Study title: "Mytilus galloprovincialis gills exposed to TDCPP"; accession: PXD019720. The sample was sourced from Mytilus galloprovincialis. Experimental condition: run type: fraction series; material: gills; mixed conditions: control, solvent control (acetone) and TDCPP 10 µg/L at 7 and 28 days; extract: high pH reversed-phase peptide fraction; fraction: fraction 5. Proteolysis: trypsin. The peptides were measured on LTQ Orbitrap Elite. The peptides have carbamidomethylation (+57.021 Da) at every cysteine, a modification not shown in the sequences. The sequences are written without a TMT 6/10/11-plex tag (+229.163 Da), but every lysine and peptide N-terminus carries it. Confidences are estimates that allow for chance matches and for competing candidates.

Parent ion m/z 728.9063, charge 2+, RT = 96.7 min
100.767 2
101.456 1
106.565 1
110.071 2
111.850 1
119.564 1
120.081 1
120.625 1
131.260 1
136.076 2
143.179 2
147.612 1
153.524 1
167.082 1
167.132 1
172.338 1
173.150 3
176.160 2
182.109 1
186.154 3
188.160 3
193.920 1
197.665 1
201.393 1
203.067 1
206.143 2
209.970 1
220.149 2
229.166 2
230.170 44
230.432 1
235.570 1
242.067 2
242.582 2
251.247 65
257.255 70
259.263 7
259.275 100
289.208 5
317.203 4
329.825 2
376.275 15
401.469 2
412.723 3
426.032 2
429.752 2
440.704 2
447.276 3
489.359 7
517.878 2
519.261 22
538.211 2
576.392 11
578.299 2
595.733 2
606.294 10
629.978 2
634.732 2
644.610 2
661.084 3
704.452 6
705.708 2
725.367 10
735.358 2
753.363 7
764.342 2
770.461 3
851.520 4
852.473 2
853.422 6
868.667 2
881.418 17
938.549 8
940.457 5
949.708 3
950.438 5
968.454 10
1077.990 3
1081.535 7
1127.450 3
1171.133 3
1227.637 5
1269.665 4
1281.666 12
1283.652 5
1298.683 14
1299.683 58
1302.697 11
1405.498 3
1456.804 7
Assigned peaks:
y1: 376.275
y2: 489.359
y3: 576.392
y4: 704.452
y5: 851.520
y6: 938.549
b1: 317.203
b3: 519.261
b4: 606.294
b5: 753.363
b6: 881.418
b7: 968.454
b8: 1081.535
b5-H2O: 735.358
b7-H2O: 950.438
a1: 289.208
a4: 578.299
a5: 725.367
a6: 853.422
a7: 940.457
precursor: 1456.804
imm(F): 120.081
cleaved tag: 230.170
Proposed sequence: SSDSFQSLK
Confidence in the match: 0.99
Alternative assignments: none in contention
Elemental formula: C58[13C]8H107N13[15N]2O21
Theoretical neutral mass: 1455.7975 Da
Share of listed intensity explained: 32%
From protein: Cohesin complex subunit SA-1/2 (MGAL_10B055876, A0A8B6F8G9)
Neutral mass: 1455.798 Da
Order not shown by the fragments: S2-D3